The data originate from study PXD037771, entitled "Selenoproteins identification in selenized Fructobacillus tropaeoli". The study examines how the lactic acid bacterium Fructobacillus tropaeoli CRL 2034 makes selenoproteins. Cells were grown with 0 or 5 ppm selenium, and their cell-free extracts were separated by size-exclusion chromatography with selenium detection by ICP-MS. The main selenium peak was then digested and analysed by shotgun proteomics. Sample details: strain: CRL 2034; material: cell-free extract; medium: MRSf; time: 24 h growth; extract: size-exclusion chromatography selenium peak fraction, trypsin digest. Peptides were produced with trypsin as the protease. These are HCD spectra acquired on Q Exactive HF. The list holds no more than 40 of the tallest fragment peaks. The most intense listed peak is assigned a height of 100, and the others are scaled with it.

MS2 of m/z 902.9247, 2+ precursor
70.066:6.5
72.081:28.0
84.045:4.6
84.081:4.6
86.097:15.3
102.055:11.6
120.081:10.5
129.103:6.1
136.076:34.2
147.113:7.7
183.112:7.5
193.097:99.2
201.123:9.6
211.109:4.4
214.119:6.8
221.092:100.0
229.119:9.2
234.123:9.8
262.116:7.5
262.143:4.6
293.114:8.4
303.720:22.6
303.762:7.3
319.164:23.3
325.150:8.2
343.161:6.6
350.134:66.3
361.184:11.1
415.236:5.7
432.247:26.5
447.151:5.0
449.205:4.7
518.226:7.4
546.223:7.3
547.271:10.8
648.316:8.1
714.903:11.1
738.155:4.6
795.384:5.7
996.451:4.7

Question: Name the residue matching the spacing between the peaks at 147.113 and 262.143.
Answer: The separation is 115.030, consistent with aspartate (D) at residue mass 115.027.

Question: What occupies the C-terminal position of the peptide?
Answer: Lysine (K)

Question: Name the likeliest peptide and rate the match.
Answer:
* GYEVNFVSNFTDLGDK (very strong)

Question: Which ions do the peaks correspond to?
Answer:
mz,ion
72.081,imm. V
84.045,imm. E-H2O
84.081,imm. K-NH3
86.097,imm. L/I
102.055,imm. E
120.081,imm. F
129.103,y1-H2O
136.076,imm. Y
147.113,y1
193.097,a2
201.123,int(EV-CO)
211.109,int(EV-H2O)
214.119,int(VN)
221.092,b2
229.119,int(EV)
262.143,y2
293.114,int(YE)
319.164,y3
325.150,int(EVN-H2O)
343.161,int(EVN)
350.134,b3
361.184,int(VNF)
432.247,y4
449.205,b4
546.223,b5-NH3
547.271,y5
648.316,y6
795.384,y7
996.451,y9

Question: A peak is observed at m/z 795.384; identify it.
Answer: That's y7 at m/z 795.384, in other words the last 7 residues (FTDLGDK), charge 1+.